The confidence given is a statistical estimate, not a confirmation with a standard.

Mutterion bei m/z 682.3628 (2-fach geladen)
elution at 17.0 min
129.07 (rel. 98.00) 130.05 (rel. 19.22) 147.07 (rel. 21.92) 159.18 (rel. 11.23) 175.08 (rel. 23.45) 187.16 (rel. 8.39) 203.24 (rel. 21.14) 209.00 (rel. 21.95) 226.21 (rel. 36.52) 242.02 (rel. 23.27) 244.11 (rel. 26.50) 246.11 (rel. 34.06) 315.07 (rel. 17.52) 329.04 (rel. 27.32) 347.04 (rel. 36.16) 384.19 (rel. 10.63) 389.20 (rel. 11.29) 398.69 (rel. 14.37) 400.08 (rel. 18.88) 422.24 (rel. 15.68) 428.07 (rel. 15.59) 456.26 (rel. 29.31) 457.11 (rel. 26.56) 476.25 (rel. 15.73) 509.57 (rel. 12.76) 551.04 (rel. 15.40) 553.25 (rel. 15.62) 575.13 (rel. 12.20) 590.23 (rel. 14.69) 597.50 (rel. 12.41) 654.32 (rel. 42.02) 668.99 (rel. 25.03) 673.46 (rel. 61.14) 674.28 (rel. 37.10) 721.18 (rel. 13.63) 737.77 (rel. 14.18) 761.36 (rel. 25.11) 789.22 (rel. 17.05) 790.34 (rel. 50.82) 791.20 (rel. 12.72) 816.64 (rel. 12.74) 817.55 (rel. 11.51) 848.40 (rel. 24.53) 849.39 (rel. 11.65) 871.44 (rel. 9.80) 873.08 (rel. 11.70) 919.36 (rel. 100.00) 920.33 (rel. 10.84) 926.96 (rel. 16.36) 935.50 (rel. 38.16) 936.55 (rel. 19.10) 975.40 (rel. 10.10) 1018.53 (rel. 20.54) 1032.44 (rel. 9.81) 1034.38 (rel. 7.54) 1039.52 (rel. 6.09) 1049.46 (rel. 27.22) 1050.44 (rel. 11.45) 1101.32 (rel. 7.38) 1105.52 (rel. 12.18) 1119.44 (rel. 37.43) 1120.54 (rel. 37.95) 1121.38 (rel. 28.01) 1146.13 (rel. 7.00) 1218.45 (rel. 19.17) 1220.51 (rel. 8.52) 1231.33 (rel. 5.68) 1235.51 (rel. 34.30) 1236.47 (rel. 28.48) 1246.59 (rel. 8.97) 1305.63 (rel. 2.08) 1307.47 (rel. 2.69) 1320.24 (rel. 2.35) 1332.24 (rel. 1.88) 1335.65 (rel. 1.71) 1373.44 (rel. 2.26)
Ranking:
- KDANSSSVVSTLR [99%]
Mods: none; Formula: C55H98N18O22; Error: +0.5 ppm; Share of listed intensity explained: 30%; Bond coverage: 10 of 12; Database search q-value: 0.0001; Precursor neutral mass: 1362.711 Da
Matched peaks: 175.08 -> y1+ +R; 389.20 -> y3+ +TL; 476.25 -> y4+ +S; 761.36 -> y7+ +SVV; 848.40 -> y8+ +S; 935.50 -> y9+ +S; 1049.46 -> y10+ +N; 1120.54 -> y11+ +A; 1235.51 -> y12+ +D; 244.11 -> b2+ +KD; 315.07 -> b3+ +A; 789.22 -> b8+; 975.40 -> b10+ +VS; 1032.44 -> y10-NH3+; 673.46 -> precursor-H2O++; 849.39 -> y8+ iso1; 936.55 -> y9+ iso1; 1050.44 -> y10+ iso1; 1121.38 -> y11+ iso1; 1236.47 -> y12+ iso1

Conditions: The analysed material came from Xenopus laevis. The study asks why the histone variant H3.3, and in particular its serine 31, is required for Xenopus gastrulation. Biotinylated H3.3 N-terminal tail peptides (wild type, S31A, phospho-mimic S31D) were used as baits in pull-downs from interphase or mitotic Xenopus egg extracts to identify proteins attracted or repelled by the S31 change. Digest: trypsin. Instrument used: Orbitrap Fusion. Fragmentation used: HCD. Low-resolution MS/MS; allow 0.5 m/z on fragment masses.